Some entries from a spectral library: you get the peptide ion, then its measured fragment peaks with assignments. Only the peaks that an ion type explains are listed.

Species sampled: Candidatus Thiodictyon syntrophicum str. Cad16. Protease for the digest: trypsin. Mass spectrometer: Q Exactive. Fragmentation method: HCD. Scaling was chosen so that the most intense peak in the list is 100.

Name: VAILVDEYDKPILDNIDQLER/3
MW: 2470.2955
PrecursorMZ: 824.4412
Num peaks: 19
136.08 12 imm(Y)
143.12 14 a2
171.11 36 b2
175.12 17 y1
199.18 18 int IL-CO
227.17 10 int IL
244.09 13 int DQ
245.08 10 int DE
284.20 62 b3
397.28 13 b4
545.30 44 y4
660.33 46 y5
727.40 14 y12++
887.45 18 y7
988.48 40 y16++
1002.48 17 y8
1038.02 19 y17++
1094.56 15 y18++
1325.70 100 y11
Certainty: confident